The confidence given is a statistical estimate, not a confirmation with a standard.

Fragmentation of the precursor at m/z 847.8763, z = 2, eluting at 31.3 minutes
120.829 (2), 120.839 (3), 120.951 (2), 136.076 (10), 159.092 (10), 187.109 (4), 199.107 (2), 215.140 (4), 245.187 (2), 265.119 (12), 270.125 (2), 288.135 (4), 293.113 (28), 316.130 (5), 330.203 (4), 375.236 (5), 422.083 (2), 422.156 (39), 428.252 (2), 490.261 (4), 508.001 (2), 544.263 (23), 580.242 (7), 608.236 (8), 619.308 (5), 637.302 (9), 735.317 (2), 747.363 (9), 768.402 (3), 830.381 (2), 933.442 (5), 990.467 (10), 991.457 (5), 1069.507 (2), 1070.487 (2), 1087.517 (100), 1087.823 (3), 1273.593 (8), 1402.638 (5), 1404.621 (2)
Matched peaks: y3 +ISR = 375.236, y4 +D = 490.261, y5 +E = 619.308, y6 +Q = 747.363, y7 +W = 933.442, y8 +G = 990.467, y9 +P = 1087.517, y9(2+) = 544.263, y10 +W = 1273.593, y10(2+) = 637.302, y11 +E = 1402.638, b2 +YE = 293.113, b3 +E = 422.156, b4 +W = 608.236, y9-H2O = 1069.507, y9-NH3 = 1070.487, a2 = 265.119, a4 = 580.242, int(EW-CO) = 288.135, int(EW) = 316.130, imm Y = 136.076, imm W = 159.092
Suggested sequence: YEEWPGWQEDISR (0.99)
Molecular formula: C77H103N19O25
Calculated monoisotopic mass: 1693.7372 Da
Error: +0.5 ppm
Explained intensity: 86%
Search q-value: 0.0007
Observed mass: 1693.738 Da
Stretches of unproven order: Y1-E2, I11-R13

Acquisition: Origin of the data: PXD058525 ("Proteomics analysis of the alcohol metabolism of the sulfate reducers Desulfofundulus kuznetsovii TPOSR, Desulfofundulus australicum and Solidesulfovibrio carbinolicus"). Recorded for this sample: organism: Desulfofundulus kuznetsovii; strain: TPOSR; material: cells; genotype: wild type; treatment: electron donor: butanol; dose: 5 mM; medium: sulfate basal medium with cobalt and vitamin B12; time: mid-exponential phase; setting: 55 °C. The proteins were cleaved with trypsin. The measurements used Orbitrap Exploris 480 as the mass spectrometer and HCD for fragmentation.